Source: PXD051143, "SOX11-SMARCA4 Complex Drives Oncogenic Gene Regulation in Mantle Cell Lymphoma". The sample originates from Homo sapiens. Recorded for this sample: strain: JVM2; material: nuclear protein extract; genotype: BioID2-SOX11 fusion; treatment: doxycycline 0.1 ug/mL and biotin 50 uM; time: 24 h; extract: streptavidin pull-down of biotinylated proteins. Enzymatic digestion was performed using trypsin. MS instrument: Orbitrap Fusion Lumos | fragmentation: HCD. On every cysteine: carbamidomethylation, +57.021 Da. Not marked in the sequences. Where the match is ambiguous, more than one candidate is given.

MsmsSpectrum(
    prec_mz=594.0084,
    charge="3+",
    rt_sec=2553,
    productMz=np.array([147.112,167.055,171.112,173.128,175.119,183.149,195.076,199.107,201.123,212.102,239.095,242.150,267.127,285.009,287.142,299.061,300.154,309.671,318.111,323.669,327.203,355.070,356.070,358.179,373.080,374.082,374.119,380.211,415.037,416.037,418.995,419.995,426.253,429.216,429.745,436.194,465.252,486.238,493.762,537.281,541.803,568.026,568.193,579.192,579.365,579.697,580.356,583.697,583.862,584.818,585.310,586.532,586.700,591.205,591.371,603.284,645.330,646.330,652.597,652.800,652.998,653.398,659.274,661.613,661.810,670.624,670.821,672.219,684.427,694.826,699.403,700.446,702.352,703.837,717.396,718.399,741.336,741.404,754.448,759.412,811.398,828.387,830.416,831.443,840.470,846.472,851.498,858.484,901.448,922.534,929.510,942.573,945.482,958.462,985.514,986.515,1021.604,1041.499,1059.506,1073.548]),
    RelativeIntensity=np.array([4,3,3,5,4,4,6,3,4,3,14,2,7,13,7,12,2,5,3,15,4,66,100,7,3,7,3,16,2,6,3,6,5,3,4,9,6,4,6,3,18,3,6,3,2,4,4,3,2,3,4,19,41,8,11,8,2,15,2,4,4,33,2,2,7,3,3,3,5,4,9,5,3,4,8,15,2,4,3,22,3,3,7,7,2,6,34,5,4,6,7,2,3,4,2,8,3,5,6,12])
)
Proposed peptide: HSPNPLLVAPTPPALQK, probability 99%
Mods: none; Molecular formula: C82H134N22O22; Monoisotopic mass: 1779.0043 Da; Matched intensity: 23%; Bond coverage: 9 of 16; Species: Homo sapiens; Measured neutral mass: 1779.003 Da
Assignments: y1 147.11, b5 2+ 267.13, b6 2+ 323.67, y6 2+ 327.20, b7 2+ 380.21, y8 2+ 426.25, b8 2+ 429.75, b4 436.19, b6 646.33, y6 653.40, b7-H2O 741.40, y7 754.45, b7 759.41, b8-H2O 840.47, y8 851.50, b8 858.48, y9 922.53, y10 1021.60